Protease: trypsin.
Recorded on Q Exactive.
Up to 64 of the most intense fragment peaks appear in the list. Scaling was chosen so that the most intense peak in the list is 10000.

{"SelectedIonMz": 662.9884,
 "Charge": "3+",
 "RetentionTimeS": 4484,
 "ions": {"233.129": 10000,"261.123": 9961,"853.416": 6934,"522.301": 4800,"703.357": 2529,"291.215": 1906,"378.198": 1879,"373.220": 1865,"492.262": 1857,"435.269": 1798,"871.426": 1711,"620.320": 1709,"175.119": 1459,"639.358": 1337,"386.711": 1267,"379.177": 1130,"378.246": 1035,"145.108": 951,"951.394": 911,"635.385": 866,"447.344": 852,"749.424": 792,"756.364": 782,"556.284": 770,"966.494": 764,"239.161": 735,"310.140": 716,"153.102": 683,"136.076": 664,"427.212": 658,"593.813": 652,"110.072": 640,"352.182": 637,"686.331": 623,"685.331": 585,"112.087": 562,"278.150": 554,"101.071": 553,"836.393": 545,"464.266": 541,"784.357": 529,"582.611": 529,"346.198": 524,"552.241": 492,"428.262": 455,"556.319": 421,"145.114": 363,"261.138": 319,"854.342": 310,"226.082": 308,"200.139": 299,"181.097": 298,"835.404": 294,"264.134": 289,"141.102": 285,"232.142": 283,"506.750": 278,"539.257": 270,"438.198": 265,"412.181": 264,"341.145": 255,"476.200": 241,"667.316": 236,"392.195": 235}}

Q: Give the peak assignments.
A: 522.301 (y4), 703.357 (b5-H3PO4), 291.215 (y1), 492.262 (b3), 435.269 (y3), 620.320 (b4), 379.177 (b2), 378.246 (y2), 145.108 (cleaved tag), 635.385 (y5), 749.424 (y6), 310.140 (internal-PPD), 593.813 (y10 2+), 101.071 (Imm-Q), 464.266 (a3), 552.241 (internal-PPDQN), 428.262 (b3-CH4SO), 556.319 (b4-CH4SO), 232.142 (b1), 438.198 (internal-PPDQ), 341.145 (internal-PDQ)

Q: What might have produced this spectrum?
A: [iTRAQ4plex]-SM[Oxidation]LQT[Phospho]PPDQNLSGSK[iTRAQ4plex] [0.99]

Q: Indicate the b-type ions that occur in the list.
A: b1, b2, b3 and b4.

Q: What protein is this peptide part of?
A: Serine/arginine repetitive matrix protein 2 (Srrm2, Q8BTI8), residues 969 to 983.

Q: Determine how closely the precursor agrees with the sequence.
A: The calculated m/z is 662.9864, so the error is +3.1 ppm.